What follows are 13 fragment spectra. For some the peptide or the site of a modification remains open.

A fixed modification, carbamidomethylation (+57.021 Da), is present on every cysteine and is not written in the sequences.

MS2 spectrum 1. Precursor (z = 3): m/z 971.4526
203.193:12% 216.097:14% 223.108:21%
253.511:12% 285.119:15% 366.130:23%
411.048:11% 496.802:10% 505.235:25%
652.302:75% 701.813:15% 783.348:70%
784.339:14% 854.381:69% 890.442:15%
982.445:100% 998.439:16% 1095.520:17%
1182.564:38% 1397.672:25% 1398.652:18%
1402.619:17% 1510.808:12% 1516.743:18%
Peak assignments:
y4 505.235
y5 +F 652.302
y6 +M 783.348
y7 +A 854.381
y8 +Q 982.445
y9 +L 1095.520
y10 +S 1182.564
y12 +SQ 1397.672
b3 +SYD 366.130
b8 998.439
b11 +FQE 1402.619
b11++ 701.813
a2 223.108
internal SQ 216.097
Top hit: SYDLFDKEFQEISQSLQAMFSNER (0.90)
Share of listed intensity explained: 79%; Measured neutral mass: 2911.336 Da; Stretches of unproven order: S1-D3, L4-E8, F9-E11, S13-Q14, S21-R24

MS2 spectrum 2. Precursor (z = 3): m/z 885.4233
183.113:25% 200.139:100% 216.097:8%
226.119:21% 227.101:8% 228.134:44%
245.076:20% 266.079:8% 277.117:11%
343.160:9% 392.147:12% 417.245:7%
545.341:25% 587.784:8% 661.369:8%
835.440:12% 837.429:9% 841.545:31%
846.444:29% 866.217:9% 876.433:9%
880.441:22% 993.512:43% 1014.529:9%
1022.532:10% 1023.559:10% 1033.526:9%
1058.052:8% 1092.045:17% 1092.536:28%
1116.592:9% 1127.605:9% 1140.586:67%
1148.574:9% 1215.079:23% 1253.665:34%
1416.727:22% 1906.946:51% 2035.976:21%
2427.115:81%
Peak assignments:
y3 +IER 417.245
y4 +K 545.341
y6 +WD 846.444
y7 +F 993.512
y8 +F 1140.586
y9 +L 1253.665
y10 +Y 1416.727
y13++ +SQQ 880.441
y14 +F 1906.946
y15 +E 2035.976
y18 +DEF 2427.115
b2 +NL 228.134
b3 +D 343.160
a2 200.139
internal SQ 216.097
internal DE 245.076
internal EF 277.117
internal DEF 392.147
Top hit: NLDEFEFSQQYLFFWDKIER (0.99)
Share of listed intensity explained: 68%; Measured neutral mass: 2653.248 Da; Stretches of unproven order: N1-L2, E4-F5, S8-Q10, W15-D16, I18-R20

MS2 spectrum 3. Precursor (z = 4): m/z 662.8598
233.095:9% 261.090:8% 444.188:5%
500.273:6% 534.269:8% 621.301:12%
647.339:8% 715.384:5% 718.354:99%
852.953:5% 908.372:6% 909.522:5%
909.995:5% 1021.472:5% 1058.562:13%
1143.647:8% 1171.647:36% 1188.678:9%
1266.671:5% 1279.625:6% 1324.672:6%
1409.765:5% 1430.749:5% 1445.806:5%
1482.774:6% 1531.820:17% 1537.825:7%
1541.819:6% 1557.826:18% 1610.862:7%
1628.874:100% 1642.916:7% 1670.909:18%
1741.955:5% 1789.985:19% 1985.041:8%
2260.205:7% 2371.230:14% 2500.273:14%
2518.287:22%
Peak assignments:
y4 534.269
y5 +S 621.301
y6 +P 718.354
b9 1058.562
b10 +I 1171.647
b13 +KEE 1557.826
b14 +I 1670.909
y21-NH3++ 1266.671
a10 1143.647
a14 1642.916
internal PSMQ 444.188
internal IKEE 500.273
Top hit: VLRPQTAEYIKEEIFLPSMQQK (0.90)
Share of listed intensity explained: 42%; Measured neutral mass: 2647.410 Da; Stretches of unproven order: V1-Y9, K11-E13, F15-L16, M19-K22

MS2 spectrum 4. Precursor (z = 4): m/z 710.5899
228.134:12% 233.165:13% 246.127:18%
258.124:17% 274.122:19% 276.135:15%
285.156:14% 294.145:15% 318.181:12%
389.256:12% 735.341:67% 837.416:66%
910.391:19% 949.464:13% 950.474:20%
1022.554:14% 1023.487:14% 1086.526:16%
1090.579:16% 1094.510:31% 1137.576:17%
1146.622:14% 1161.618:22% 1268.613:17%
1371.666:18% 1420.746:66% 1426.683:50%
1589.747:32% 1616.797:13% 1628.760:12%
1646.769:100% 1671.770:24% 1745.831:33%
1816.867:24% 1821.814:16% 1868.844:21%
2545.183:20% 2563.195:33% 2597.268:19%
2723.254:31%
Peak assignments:
y8 1022.554
y9 +D 1137.576
y10 +M 1268.613
y12 +GT 1426.683
y13 +Y 1589.747
y14 +G 1646.769
y15 +V 1745.831
y16 +A 1816.867
b8 910.391
b10 +LA 1094.510
y14-H2O 1628.760
internal AVG 228.134
Top hit: NEDLDHSVLAVGYGTMDGKPYWMIK (0.90)
Share of listed intensity explained: 36%; Measured neutral mass: 2838.330 Da; Stretches of unproven order: N1-V8, G14-T15, G18-K25

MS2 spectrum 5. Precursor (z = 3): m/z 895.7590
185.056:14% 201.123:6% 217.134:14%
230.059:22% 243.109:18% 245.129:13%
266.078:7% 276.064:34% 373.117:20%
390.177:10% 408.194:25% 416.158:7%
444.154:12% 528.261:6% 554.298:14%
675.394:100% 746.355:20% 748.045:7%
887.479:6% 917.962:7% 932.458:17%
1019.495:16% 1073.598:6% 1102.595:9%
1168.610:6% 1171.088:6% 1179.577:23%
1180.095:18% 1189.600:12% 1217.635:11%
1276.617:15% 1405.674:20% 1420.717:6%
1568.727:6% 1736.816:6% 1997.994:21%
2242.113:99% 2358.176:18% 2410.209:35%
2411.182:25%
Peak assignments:
y5 675.394
y9 1102.595
y10 +D 1217.635
y15++ 917.962
y16 +Y 1997.994
y18 +PF 2242.113
y20 +PA 2410.209
b2 +CD 276.064
b3 +P 373.117
b4 +A 444.154
y3-NH3++ 217.134
a4 416.158
internal PF 245.129
internal PFY 408.194
Top hit: CDPAPFYLFDEIDQALDPQFRK (0.90)
Share of listed intensity explained: 55%; Measured neutral mass: 2684.255 Da; Stretches of unproven order: C1-D2, P5-F6, L8-I12, Q14-D17, P18-K22

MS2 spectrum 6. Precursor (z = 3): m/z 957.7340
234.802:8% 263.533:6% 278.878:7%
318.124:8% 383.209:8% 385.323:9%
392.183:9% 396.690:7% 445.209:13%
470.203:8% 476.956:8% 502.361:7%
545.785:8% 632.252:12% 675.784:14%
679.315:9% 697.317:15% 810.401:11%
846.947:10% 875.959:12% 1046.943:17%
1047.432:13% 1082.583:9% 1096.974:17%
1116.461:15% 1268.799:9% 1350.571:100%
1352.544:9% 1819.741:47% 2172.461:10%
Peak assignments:
y9 1116.461
y11 +PH 1350.571
y11++ 675.784
y15 1819.741
y17++ +CL 1046.943
internal GPWE 470.203
Top hit: ADFCWVCLGPWEPHGSSWYSCNR (0.60); or other (0.40)
Measured neutral mass: 2870.180 Da

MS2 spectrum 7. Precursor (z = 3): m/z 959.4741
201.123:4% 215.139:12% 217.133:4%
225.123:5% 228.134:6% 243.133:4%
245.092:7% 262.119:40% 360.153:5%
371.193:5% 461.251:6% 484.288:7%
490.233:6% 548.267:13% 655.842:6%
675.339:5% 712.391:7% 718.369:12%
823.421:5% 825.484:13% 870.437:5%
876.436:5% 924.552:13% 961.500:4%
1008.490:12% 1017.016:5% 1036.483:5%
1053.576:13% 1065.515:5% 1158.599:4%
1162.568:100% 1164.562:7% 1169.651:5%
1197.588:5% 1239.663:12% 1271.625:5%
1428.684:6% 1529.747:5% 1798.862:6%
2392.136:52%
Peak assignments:
y4 461.251
y6 +DV 675.339
y8 +WF 1008.490
y9 +G 1065.515
y10 +P 1162.568
b2 +EI 243.133
b3 +Q 371.193
y2-NH3 201.123
y20-NH3 2392.136
b2-H2O 225.123
a2 215.139
Top hit: EIQPDKPLMVTEFWPGWFDVWGAK (0.90)
Share of listed intensity explained: 47%; Measured neutral mass: 2875.400 Da; Stretches of unproven order: E1-I2, P4-W14, W17-F18, D19-V20, W21-K24

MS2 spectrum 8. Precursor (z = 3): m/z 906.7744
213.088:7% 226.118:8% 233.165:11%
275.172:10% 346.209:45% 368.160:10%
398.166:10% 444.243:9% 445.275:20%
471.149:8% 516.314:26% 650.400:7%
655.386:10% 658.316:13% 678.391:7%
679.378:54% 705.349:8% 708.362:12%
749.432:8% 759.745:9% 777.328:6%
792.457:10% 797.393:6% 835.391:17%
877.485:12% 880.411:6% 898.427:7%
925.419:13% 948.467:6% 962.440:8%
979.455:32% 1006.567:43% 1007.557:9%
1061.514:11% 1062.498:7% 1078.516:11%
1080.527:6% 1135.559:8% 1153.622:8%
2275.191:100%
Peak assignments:
y2 +QK 275.172
y3 +A 346.209
y4 +V 445.275
y5 +A 516.314
y6 +Y 679.378
y7 +I 792.457
y9 +VD 1006.567
y10 +F 1153.622
b9 979.455
b10 +V 1078.516
b11 +G 1135.559
b7-H2O 777.328
b9-NH3 962.440
b10-NH3 1061.514
internal PD 213.088
internal PDGQ 398.166
internal PDGQFL 658.316
Top hit: YSPDGQFLAVGSNDNFVDIYAVAQK (0.90)
Share of listed intensity explained: 52%; Measured neutral mass: 2717.301 Da; Stretches of unproven order: Y1-A9, S12-N15, V17-D18, Q24-K25

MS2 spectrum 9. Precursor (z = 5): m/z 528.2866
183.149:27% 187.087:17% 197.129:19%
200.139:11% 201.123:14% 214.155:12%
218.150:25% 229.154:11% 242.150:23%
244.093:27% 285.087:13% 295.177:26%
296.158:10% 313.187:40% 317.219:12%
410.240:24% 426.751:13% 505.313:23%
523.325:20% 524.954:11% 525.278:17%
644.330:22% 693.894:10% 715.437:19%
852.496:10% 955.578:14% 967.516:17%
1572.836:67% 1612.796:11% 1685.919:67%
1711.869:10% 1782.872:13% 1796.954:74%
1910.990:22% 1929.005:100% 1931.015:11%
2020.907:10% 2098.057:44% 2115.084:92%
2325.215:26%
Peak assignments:
y2 +AK 218.150
y3 +V 317.219
y7 715.437
y8 +H 852.496
y8++ 426.751
y9 +D 967.516
y12++ +KYK 693.894
y14 +GE 1572.836
y14+++ 524.954
y15 +L 1685.919
y17 +DQ 1929.005
y18 +W 2115.084
y20 +PI 2325.215
b2 +QL 242.150
b3 +A 313.187
b4 +P 410.240
b5 +I 523.325
y2-H2O 200.139
y2-NH3 201.123
y16-NH3 1796.954
y17-H2O 1910.990
y18-NH3 2098.057
b3-H2O 295.177
b3-NH3 296.158
b5-H2O 505.313
a2 214.155
internal DQ 244.093
Top hit: QLAPIWDQLGEKYKDHADIVVAK (0.99)
Share of listed intensity explained: 81%; Measured neutral mass: 2636.397 Da; Stretches of unproven order: Q1-L2, D7-Q8, G10-E11, K12-K14, A17-V20, A22-K23

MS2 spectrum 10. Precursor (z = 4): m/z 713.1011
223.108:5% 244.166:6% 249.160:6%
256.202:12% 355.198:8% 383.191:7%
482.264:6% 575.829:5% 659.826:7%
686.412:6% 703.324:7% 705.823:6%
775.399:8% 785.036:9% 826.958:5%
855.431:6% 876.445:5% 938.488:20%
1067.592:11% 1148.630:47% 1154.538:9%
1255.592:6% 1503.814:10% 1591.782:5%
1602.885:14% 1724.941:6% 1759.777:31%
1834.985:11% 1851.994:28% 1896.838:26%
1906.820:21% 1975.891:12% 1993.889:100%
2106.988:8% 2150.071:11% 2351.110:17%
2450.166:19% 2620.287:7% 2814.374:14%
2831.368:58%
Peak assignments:
y13++ 705.823
y16 +GYE 1759.777
y17 +H 1896.838
y18 +P 1993.889
y19 +L 2106.988
y21 +ML 2351.110
y22 +V 2450.166
y24 +GL 2620.287
y18-H2O 1975.891
b4-NH3 383.191
b5-NH3 482.264
Top hit: QTGLVMLLPHGYEGMGPEHSSARPER (0.90)
Share of listed intensity explained: 39%; Measured neutral mass: 2848.375 Da; Stretches of unproven order: Q1-T2, G3-L4, M6-L7, G11-E13, G14-R26

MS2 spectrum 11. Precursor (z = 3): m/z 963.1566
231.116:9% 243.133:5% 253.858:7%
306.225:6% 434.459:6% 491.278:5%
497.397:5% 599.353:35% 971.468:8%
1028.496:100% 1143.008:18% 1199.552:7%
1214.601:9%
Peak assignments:
y5 599.353
y8 +ENE 971.468
y9 +G 1028.496
y11 +SV 1214.601
b2 +MV 231.116
internal LE 243.133
Top hit: MVLEGLFWSGTPLLESVGENEPEVVR (0.60); or other (0.40)
Measured neutral mass: 2886.448 Da

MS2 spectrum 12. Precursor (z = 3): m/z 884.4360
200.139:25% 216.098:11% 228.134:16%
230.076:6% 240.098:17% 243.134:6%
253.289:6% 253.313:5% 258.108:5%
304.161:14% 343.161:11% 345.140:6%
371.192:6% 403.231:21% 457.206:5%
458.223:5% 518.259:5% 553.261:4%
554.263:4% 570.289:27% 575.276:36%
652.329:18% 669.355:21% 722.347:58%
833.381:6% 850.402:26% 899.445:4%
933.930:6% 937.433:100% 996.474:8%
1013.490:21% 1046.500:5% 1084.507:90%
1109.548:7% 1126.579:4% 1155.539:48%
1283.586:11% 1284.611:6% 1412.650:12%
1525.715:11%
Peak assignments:
y2 +ER 304.161
y3 +V 403.231
y4 +D 518.259
y5 +G 575.276
y6 +F 722.347
y7 +Q 850.402
y8 +S 937.433
y9 +F 1084.507
y10 +A 1155.539
y11 +Q 1283.586
y12 +E 1412.650
y13 +L 1525.715
b2 +NL 228.134
b3 +D 343.161
b4 +N 457.206
b5 +L 570.289
b6 +V 669.355
b9 +TNE 1013.490
b10 +L 1126.579
y7-NH3 833.381
b5-NH3 553.261
b6-NH3 652.329
b9-NH3 996.474
b10-NH3 1109.548
a2 200.139
internal TN 216.098
internal DN 230.076
internal EQ-H2O 240.098
internal EL 243.134
internal EQ 258.108
internal TNE 345.140
internal LEQ 371.192
internal TNEL 458.223
Top hit: NLDNLVTNELLEQAFSQFGDVER (0.99)
Share of listed intensity explained: 95%; Measured neutral mass: 2650.286 Da; Stretches of unproven order: N1-L2, T7-E9, E22-R23

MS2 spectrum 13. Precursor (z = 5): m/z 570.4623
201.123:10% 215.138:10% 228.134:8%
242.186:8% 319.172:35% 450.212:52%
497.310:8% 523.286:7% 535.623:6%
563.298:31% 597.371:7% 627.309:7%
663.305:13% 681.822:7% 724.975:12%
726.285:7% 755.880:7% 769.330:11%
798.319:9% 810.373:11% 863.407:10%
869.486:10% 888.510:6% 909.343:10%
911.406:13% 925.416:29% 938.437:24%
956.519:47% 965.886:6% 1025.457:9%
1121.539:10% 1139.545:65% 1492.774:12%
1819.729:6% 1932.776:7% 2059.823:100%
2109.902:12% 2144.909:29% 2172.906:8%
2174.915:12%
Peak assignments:
y3 +GSR 319.172
y4 +M 450.212
y5 +L 563.298
b7 627.309
b18 2059.823
b19 +L 2172.906
b19+++ 724.975
a19 2144.909
Top hit: GGKPGETICQCSKDEHCDLILMGSR (0.90)
Share of listed intensity explained: 39%; Measured neutral mass: 2847.275 Da; Stretches of unproven order: G1-T7, I8-D18, G23-R25

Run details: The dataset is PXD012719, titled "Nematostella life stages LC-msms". The biological source of the sample is Nematostella vectensis. The peptides come from proteins digested with trypsin. Data acquired on Q Exactive. The peak lists were processed by MaxQuant, which moves fragments of known charge to their 1+ m/z.